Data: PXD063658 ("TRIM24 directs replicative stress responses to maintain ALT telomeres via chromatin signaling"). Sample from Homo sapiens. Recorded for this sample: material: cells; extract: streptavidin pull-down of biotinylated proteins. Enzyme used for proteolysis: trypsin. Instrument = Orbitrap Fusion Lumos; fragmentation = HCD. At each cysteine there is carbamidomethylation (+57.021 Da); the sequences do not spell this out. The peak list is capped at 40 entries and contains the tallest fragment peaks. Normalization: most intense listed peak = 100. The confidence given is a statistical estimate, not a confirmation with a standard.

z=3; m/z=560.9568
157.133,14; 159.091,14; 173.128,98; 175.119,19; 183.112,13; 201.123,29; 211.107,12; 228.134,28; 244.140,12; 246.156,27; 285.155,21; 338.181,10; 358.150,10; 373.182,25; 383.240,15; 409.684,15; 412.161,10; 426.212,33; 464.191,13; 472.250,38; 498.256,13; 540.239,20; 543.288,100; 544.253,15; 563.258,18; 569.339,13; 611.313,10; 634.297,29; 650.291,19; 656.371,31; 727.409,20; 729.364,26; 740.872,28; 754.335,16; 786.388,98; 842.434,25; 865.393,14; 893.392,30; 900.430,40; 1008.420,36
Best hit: TVAIH(+15.99)SDVDASSVHVK
Probability: 0.35
Identified fragments:
- a2+, 173.128
- b2-H2O+, 183.112
- b2+, 201.123
- internal AIH(+15.99), 338.181
- y3+, 383.240
- y5+, 569.339
- y6+, 656.371
- y7+, 727.409
- y14++, 740.872
- y8+, 842.434